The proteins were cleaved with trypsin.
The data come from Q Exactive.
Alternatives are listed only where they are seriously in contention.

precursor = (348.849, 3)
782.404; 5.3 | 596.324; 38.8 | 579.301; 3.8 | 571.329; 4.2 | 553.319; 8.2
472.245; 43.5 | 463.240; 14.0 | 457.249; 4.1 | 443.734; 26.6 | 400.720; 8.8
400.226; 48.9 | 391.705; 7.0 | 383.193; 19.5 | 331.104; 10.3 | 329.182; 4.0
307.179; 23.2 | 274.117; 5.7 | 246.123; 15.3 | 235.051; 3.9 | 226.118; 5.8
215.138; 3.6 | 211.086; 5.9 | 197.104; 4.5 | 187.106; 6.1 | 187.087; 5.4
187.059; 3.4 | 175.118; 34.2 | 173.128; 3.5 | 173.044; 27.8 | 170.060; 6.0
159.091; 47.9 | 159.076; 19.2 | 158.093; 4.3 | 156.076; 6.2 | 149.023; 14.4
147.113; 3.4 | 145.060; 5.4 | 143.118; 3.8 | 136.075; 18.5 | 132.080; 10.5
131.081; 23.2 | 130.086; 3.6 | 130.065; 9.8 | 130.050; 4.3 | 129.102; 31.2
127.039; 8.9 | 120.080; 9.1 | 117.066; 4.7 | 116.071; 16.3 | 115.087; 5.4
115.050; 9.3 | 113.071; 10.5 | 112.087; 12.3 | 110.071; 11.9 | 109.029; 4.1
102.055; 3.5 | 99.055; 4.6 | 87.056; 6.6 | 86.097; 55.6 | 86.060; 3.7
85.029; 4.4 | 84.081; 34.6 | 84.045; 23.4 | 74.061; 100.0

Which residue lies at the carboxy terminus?
The residue is arginine (R).

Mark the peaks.
175.118: y1, 400.226: y3, 307.179: y5^2, 443.734: y7^2, 472.245: y8^2, 159.076: b2, 158.093: y1-NH3, 596.324: y5-NH3, 782.404: y6-NH3, 391.705: y6-NH3^2, 463.240: y8-H2O^2, 74.061: a1, 131.081: a2, 117.066: int. GS-CO, 145.060: int. GS, 226.118: int. PQ, 246.123: int. SW-CO, 274.117: int. SW, 84.045: immonium Q-NH3, 112.087: immonium R-NH3, 159.091: immonium W

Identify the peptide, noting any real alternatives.
TGSWGRPQR (near certain)

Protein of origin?
Glucoamylase (GLAA, P69328), residues 141 to 149 (not unique: other genes encoding it, 5).